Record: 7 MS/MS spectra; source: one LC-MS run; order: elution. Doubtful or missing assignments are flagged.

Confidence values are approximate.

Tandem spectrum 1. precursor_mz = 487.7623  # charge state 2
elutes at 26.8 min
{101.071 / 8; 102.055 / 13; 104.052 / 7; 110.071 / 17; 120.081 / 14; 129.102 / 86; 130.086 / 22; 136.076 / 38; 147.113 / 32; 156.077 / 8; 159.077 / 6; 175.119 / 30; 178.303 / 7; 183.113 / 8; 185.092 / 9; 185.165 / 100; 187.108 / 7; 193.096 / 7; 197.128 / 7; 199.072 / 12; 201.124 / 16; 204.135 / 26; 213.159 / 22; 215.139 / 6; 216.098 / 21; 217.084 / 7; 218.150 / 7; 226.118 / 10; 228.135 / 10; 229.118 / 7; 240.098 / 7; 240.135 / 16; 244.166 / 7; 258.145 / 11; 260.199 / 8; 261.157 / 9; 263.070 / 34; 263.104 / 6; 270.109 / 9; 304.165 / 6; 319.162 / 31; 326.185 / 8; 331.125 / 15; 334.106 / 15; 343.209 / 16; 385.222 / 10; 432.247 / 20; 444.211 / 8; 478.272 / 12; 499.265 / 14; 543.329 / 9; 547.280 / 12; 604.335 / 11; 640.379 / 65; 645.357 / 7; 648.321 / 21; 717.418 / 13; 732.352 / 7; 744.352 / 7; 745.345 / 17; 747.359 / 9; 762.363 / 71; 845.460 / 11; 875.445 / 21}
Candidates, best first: {"VLNTN(+0.98)IDGK": 0.98}
Backbone bonds with an ion: 8 of 8; Stretches of unproven order: none
Peaks accounted for:
129.10 → y1-H2O+
130.09 → y1-NH3+
147.11 → y1+
185.17 → a2+
187.11 → y2-NH3+
204.14 → y2+
213.16 → b2+
319.16 → y3+
331.13 → internal NTN(+0.98)
432.25 → y4+
444.21 → internal LNTN(+0.98)
547.28 → y5+
648.32 → y6+
744.35 → y7-H2O+
745.35 → y7-NH3+
762.36 → y7+
875.45 → y8+

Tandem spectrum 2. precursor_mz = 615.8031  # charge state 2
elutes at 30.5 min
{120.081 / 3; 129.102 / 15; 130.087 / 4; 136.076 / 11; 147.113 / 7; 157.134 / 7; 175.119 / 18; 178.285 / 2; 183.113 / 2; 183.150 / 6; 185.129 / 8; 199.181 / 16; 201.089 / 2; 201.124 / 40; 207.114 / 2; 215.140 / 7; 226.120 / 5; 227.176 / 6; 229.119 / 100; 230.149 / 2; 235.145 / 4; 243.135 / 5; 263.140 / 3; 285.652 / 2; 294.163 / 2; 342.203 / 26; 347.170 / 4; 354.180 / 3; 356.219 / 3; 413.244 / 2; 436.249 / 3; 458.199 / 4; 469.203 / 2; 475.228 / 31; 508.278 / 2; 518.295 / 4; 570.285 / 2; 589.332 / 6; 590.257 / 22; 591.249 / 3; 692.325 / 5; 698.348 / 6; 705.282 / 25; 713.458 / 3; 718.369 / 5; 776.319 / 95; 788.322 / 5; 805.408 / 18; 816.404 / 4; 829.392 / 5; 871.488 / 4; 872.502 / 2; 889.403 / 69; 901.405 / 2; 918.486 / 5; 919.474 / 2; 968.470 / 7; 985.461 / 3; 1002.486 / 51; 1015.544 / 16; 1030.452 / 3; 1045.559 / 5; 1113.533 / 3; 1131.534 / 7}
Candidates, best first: {"VEIIAN(+0.98)DQGN(+0.98)R": 0.98}
Backbone bonds with an ion: 9 of 10; Stretches of unproven order: G9-N10
Peaks accounted for:
157.13 → internal IA-CO
175.12 → y1+
185.13 → internal IA
199.18 → internal II-CO
201.12 → a2+
215.14 → internal EI-CO
227.18 → internal II
229.12 → b2+
243.14 → internal EI
342.20 → b3+
347.17 → y3+
356.22 → internal EII
458.20 → y4-NH3+
475.23 → y4+
590.26 → y5+
705.28 → y6+
776.32 → y7+
889.40 → y8+
985.46 → y9-NH3+
1002.49 → y9+
1131.53 → y10+

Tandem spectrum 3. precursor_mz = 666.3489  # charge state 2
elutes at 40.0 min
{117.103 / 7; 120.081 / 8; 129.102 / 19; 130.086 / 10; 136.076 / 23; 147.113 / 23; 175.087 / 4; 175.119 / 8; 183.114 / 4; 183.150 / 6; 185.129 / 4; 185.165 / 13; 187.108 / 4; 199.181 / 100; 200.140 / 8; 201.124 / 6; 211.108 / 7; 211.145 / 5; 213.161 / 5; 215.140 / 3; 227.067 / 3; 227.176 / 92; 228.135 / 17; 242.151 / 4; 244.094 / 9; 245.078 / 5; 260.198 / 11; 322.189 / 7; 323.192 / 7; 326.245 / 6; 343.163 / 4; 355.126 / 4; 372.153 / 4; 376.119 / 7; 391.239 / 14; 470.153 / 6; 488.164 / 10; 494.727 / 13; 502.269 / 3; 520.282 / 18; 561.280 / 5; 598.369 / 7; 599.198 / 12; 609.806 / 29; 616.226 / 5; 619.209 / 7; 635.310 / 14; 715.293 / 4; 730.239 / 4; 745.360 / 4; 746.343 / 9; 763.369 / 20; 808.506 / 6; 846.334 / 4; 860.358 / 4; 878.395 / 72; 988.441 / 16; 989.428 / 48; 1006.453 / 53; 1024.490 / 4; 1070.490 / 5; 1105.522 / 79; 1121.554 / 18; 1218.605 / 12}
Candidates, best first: {"LLVQN(+0.98)QDEMLK": 0.85, "LLVQN(+0.98)QDEMIK": 0.15}
Backbone bonds with an ion: 10 of 10; Stretches of unproven order: none
Peaks accounted for for the first candidate:
129.10 → y1-H2O+
130.09 → y1-NH3+
147.11 → y1+
185.17 → internal LV-CO
199.18 → a2+
200.14 → internal VQ-CO
213.16 → internal LV
227.07 → internal DE-H2O
227.18 → b2+
228.14 → internal VQ
244.09 → internal QN(+0.98)
245.08 → internal DE
260.20 → y2+
326.25 → b3+
343.16 → internal VQN(+0.98)
372.15 → internal QN(+0.98)Q
376.12 → internal DEM
391.24 → y3+
488.16 → internal N(+0.98)QDE
494.73 → y8-H2O++
502.27 → y4-H2O+
520.28 → y4+
609.81 → y10++
635.31 → y5+
745.36 → y6-H2O+
746.34 → y6-NH3+
763.37 → y6+
878.40 → y7+
988.44 → y8-H2O+
989.43 → y8-NH3+
1006.45 → y8+
1105.52 → y9+
1218.61 → y10+

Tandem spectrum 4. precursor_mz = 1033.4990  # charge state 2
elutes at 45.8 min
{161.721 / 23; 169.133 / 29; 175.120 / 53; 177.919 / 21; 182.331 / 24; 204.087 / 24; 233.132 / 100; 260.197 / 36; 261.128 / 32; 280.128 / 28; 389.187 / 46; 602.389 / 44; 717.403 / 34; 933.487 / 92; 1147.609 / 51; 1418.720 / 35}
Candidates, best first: {"M(+15.99)IQSGN(+0.98)GDVTITN(+0.98)DGATILK": 0.85, "something else": 0.15}
Backbone bonds with an ion: 8 of 19; Stretches of unproven order: M1-I2, S4-N6, G7-V9, T10-I11, T12-N13, G15-I18, L19-K20
Peaks accounted for:
233.13 → a2+
260.20 → y2+
261.13 → b2+
389.19 → b3+
602.39 → y6+
717.40 → y7+
933.49 → y9+
1147.61 → y11+
1418.72 → y14+

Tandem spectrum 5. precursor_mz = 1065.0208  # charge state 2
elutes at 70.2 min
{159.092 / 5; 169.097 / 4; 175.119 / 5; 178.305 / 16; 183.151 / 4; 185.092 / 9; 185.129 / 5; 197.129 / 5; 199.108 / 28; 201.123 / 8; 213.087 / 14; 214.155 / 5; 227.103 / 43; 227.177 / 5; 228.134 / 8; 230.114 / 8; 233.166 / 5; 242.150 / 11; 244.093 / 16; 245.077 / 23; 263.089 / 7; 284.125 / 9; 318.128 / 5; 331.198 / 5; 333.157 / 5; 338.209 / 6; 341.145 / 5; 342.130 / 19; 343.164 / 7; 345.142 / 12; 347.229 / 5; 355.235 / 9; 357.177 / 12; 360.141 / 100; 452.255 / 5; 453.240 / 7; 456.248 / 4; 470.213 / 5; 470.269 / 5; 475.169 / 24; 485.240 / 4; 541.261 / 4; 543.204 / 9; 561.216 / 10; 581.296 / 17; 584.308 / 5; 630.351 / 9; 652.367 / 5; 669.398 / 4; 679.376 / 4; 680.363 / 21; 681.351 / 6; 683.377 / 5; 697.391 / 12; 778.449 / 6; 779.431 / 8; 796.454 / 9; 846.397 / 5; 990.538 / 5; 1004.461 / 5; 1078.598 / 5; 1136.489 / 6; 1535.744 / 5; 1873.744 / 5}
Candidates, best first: {"QLIDQVVQTALSETQDPED": 0.90}
Backbone bonds with an ion: 7 of 18; Stretches of unproven order: Q1-L2, D4-V6, Q8-Q15, E18-D19
Peaks accounted for:
185.09 → internal DP-CO
185.13 → internal AL
199.11 → internal PE-CO
201.12 → internal LS
213.09 → internal DP
214.16 → a2+
227.10 → internal PE
227.18 → internal LI
228.13 → internal QV
230.11 → internal QT
242.15 → b2+
244.09 → internal DQ
245.08 → y2-H2O+
263.09 → y2+
338.21 → b3-NH3+
341.15 → internal QDP
342.13 → y3-H2O+
343.16 → internal DQV
345.14 → internal TQD
355.24 → b3+
357.18 → internal IDQ
360.14 → y3+
452.26 → b4-H2O+
453.24 → b4-NH3+
456.25 → internal IDQV
475.17 → y4+
581.30 → b5-NH3+
669.40 → a6+
679.38 → b6-H2O+
680.36 → b6-NH3+
697.39 → b6+
778.45 → b7-H2O+
779.43 → b7-NH3+
796.45 → b7+
1078.60 → b10-H2O+

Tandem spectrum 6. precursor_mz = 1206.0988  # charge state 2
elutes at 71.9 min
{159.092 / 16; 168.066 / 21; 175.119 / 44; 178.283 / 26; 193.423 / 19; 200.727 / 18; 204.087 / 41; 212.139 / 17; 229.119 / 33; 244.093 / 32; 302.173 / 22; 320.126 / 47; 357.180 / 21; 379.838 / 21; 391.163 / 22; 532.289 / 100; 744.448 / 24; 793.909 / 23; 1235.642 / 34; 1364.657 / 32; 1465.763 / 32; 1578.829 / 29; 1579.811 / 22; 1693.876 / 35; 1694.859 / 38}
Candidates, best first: {"FDGALN(+0.98)VDLTEFQTN(+0.98)LVPYPR": 0.80, "FDGALNVDLTEFQ(+0.98)TNLVPYPR at M+1": 0.05, "something else": 0.15}
Peaks accounted for for the first candidate:
175.12 → y1+
229.12 → internal LN(+0.98)
244.09 → internal DGA
320.13 → b3+
357.18 → internal DGAL
391.16 → b4+
532.29 → y4+
744.45 → y6+
1235.64 → y10+
1465.76 → y12+
1578.83 → y13+
1693.88 → y14+

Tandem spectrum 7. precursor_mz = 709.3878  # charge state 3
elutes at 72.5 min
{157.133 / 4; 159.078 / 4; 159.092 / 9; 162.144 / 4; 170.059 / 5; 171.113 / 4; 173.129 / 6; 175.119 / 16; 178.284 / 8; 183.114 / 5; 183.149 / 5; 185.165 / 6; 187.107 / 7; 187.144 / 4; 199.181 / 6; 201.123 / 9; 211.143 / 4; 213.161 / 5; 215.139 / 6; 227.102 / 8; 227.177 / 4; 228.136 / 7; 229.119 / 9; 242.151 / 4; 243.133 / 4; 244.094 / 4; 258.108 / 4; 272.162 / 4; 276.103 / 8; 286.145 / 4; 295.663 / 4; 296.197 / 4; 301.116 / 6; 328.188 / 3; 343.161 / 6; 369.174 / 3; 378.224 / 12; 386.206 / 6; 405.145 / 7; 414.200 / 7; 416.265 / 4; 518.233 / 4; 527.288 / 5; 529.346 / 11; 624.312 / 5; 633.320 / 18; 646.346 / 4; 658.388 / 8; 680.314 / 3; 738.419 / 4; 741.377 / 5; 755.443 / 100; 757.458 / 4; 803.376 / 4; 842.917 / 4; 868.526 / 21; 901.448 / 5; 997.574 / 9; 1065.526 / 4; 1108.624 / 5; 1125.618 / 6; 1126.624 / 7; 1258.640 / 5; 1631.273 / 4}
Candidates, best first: {"GGLN(+0.98)AIDKLMQDLPELLQR at M+1": 0.90}
Backbone bonds with an ion: 10 of 18; Stretches of unproven order: G1-L3, D7-D12, L17-Q18
Peaks accounted for:
171.11 → internal GL
175.12 → y1+
183.15 → internal LP-CO
199.18 → internal LL-CO
201.12 → internal LN(+0.98)-CO
211.14 → internal LP
215.14 → internal EL-CO
227.10 → internal PE
227.18 → internal LL
228.14 → b3+
229.12 → internal LN(+0.98)
242.15 → internal LQ
243.13 → internal EL
244.09 → internal QD
343.16 → b4+
378.22 → y6++
386.21 → a5+
414.20 → b5+
416.27 → y3+
527.29 → b6+
529.35 → y4+
658.39 → y5+
738.42 → y6-NH3+
755.44 → y6+
868.53 → y7+

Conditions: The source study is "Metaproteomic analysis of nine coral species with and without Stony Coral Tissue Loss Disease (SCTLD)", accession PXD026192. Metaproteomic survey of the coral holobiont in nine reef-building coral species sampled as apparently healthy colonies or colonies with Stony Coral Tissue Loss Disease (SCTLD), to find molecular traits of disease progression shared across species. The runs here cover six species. Experimental condition: organism: Pseudodiploria clivosa; material: coral nubbin (tissue with skeleton). Cleaved with trypsin. The instrument used was Orbitrap Fusion Lumos.